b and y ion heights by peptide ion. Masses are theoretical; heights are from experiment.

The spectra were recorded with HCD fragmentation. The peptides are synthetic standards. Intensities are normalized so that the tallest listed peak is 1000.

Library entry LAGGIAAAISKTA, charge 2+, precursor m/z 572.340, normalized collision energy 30
m/z: 732.4250 | I: 1000 y8
m/z: 299.1714 | I: 810 b4
m/z: 959.5520 | I: 780 y11
m/z: 185.1284 | I: 760 b2
m/z: 406.2296 | I: 470 y4
m/z: 661.3879 | I: 470 y7
m/z: 590.3508 | I: 390 y6
m/z: 412.2554 | I: 310 b5
m/z: 554.3297 | I: 290 b7
m/z: 519.3137 | I: 260 y5
m/z: 625.3668 | I: 260 b8
m/z: 1030.5891 | I: 260 y12
m/z: 191.1026 | I: 220 y2
m/z: 319.1976 | I: 200 y3
m/z: 242.1499 | I: 170 b3
m/z: 483.2926 | I: 170 b6
m/z: 845.5091 | I: 120 y9
m/z: 902.5306 | I: 100 y10
m/z: 738.4509 | I: 80 b9
m/z: 527.8164 | I: 40 b12^2
m/z: 825.4828 | I: 40 b10
m/z: 953.5778 | I: 20 b11
m/z: 515.7982 | I: 10 y12^2

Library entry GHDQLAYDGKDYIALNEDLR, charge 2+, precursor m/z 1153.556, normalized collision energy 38
m/z: 288.2030 | I: 1000 y2
m/z: 195.0876 | I: 580 b2
m/z: 1106.5841 | I: 480 y9
m/z: 310.1146 | I: 470 b3
m/z: 438.1732 | I: 440 b4
m/z: 1406.7274 | I: 370 y12
m/z: 830.4366 | I: 280 y7
m/z: 551.2573 | I: 250 b5
m/z: 622.2944 | I: 210 b6
m/z: 175.1190 | I: 200 y1
m/z: 1221.6110 | I: 170 y10
m/z: 1521.7544 | I: 130 y13
m/z: 1684.8177 | I: 120 y14
m/z: 646.3155 | I: 110 y5
m/z: 759.3995 | I: 100 y6
m/z: 943.5208 | I: 100 y8
m/z: 1755.8549 | I: 100 y15
m/z: 403.2299 | I: 60 y3
m/z: 785.3577 | I: 50 b7
m/z: 900.3846 | I: 50 b8

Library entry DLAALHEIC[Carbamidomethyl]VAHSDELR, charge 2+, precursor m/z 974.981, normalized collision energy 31
m/z: 1328.6263 | I: 1000 y11
m/z: 300.1554 | I: 990 b3
m/z: 1199.5837 | I: 840 y10
m/z: 371.1925 | I: 830 b4
m/z: 733.3463 | I: 800 y12^2
m/z: 1086.4996 | I: 750 y9
m/z: 1465.6852 | I: 710 y12
m/z: 750.3781 | I: 600 b7
m/z: 827.4006 | I: 600 y7
m/z: 288.2030 | I: 510 y2
m/z: 229.1183 | I: 360 b2
m/z: 175.1190 | I: 320 y1
m/z: 756.3635 | I: 310 y6
m/z: 619.3046 | I: 290 y5
m/z: 417.2456 | I: 270 y3
m/z: 825.4069 | I: 270 y14^2
m/z: 621.3355 | I: 260 b6
m/z: 789.8883 | I: 240 y13^2
m/z: 926.4690 | I: 210 y8
m/z: 484.2766 | I: 200 b5
m/z: 863.4622 | I: 200 b8
m/z: 860.9254 | I: 180 y15^2
m/z: 1578.7693 | I: 140 y13
m/z: 917.4674 | I: 130 y16^2
m/z: 532.2725 | I: 120 y4
m/z: 831.3831 | I: 100 b15^2
m/z: 1193.5983 | I: 90 b11

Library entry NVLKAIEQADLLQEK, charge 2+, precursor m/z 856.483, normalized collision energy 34
m/z: 214.1186 | I: 1000 b2
m/z: 1257.6685 | I: 690 y11
m/z: 327.2027 | I: 470 b3
m/z: 526.3348 | I: 390 b5
m/z: 1073.5474 | I: 390 y9
m/z: 1186.6313 | I: 380 y10
m/z: 693.3854 | I: 310 y12^2
m/z: 630.3821 | I: 280 y5
m/z: 517.2980 | I: 250 y4
m/z: 1385.7634 | I: 250 y12
m/z: 404.2140 | I: 220 y3
m/z: 749.9274 | I: 210 y13^2
m/z: 816.4462 | I: 210 y7
m/z: 944.5048 | I: 210 y8
m/z: 276.1554 | I: 170 y2
m/z: 639.4188 | I: 160 b6
m/z: 1082.5841 | I: 160 b10
m/z: 745.4091 | I: 140 y6
m/z: 147.1128 | I: 100 y1
m/z: 541.7957 | I: 80 b10^2
m/z: 1195.6681 | I: 80 b11
m/z: 455.2976 | I: 70 b4
m/z: 768.4614 | I: 70 b7
m/z: 1308.7522 | I: 60 b12
m/z: 1498.8475 | I: 60 y13
m/z: 484.2822 | I: 30 b9^2
m/z: 783.4303 | I: 30 b14^2
m/z: 448.7636 | I: 20 b8^2
m/z: 896.5200 | I: 10 b8
m/z: 967.5571 | I: 10 b9

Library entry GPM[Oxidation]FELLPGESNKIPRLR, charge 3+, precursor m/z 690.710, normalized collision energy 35
m/z: 633.8675 | I: 1000 y11^2
m/z: 690.4095 | I: 310 y12^2
m/z: 746.9515 | I: 260 y13^2
m/z: 885.0071 | I: 250 y15^2
m/z: 811.4728 | I: 190 y14^2
m/z: 175.1190 | I: 110 y1
m/z: 302.1169 | I: 110 b3
m/z: 492.3091 | I: 110 y8^2
m/z: 541.3569 | I: 110 y4
m/z: 155.0815 | I: 90 b2
m/z: 1266.7277 | I: 70 y11
m/z: 585.3411 | I: 50 y10^2
m/z: 449.1853 | I: 40 b4
m/z: 578.2279 | I: 30 b5
m/z: 654.4410 | I: 30 y5
m/z: 958.5248 | I: 30 y16^2
m/z: 288.2030 | I: 20 y2
m/z: 556.8304 | I: 20 y9^2
m/z: 691.3120 | I: 20 b6
m/z: 983.6109 | I: 20 y8
m/z: 391.7716 | I: 10 y6^2
m/z: 782.5359 | I: 10 y6
m/z: 1169.6749 | I: 10 y10

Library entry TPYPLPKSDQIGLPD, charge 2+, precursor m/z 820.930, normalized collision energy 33
m/z: 231.0975 | I: 1000 y2
m/z: 1410.7627 | I: 130 b13
m/z: 362.1711 | I: 100 b3
m/z: 572.3079 | I: 90 b5
m/z: 199.1077 | I: 70 b2
m/z: 1297.6787 | I: 60 b12
m/z: 669.3607 | I: 50 b6
m/z: 1279.6892 | I: 40 y12
m/z: 344.1816 | I: 30 y3
m/z: 459.2238 | I: 30 b4
m/z: 999.5146 | I: 30 b9
m/z: 640.3483 | I: 20 y12^2
m/z: 649.3430 | I: 20 b12^2
m/z: 1069.5524 | I: 20 y10
m/z: 1127.5731 | I: 20 b10
m/z: 1240.6572 | I: 20 b11

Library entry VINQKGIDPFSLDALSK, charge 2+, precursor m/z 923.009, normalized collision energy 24
m/z: 977.5302 | I: 1000 y9
m/z: 868.4887 | I: 833 b8
m/z: 816.9332 | I: 500 y15^2
m/z: 1262.6627 | I: 500 y12
m/z: 1092.5571 | I: 333 y10
m/z: 418.2660 | I: 167 y4
m/z: 583.3562 | I: 167 b5
m/z: 753.4617 | I: 167 b7

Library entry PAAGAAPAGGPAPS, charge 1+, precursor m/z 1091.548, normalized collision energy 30
m/z: 653.3253 | I: 1000 y8
m/z: 439.2299 | I: 300 b6
m/z: 889.4526 | I: 270 b12
m/z: 721.3628 | I: 210 b10
m/z: 724.3624 | I: 210 y9
m/z: 368.1928 | I: 190 b5
m/z: 203.1026 | I: 160 y2
m/z: 607.3198 | I: 130 b8
m/z: 664.3413 | I: 110 b9
m/z: 536.2827 | I: 100 b7
m/z: 371.1925 | I: 90 y4
m/z: 297.1557 | I: 70 b4
m/z: 485.2354 | I: 60 y6
m/z: 428.2140 | I: 50 y5
m/z: 818.4155 | I: 50 b11
m/z: 240.1343 | I: 40 b3
m/z: 169.0972 | I: 30 b2
m/z: 923.4581 | I: 30 y12
m/z: 556.2725 | I: 20 y7
m/z: 852.4210 | I: 20 y11
m/z: 986.5054 | I: 20 b13

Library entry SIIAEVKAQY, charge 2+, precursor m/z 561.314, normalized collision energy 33
m/z: 201.1234 | I: 1000 b2
m/z: 808.4199 | I: 820 y7
m/z: 737.3828 | I: 520 y6
m/z: 509.2718 | I: 430 y4
m/z: 921.5040 | I: 370 y8
m/z: 608.3402 | I: 360 y5
m/z: 314.2074 | I: 270 b3
m/z: 182.0812 | I: 230 y1
m/z: 385.2445 | I: 120 b4
m/z: 310.1397 | I: 60 y2
m/z: 381.1768 | I: 50 y3
m/z: 613.3555 | I: 50 b6
m/z: 812.4876 | I: 50 b8
m/z: 940.5462 | I: 50 b9
m/z: 514.2871 | I: 40 b5
m/z: 461.2556 | I: 30 y8^2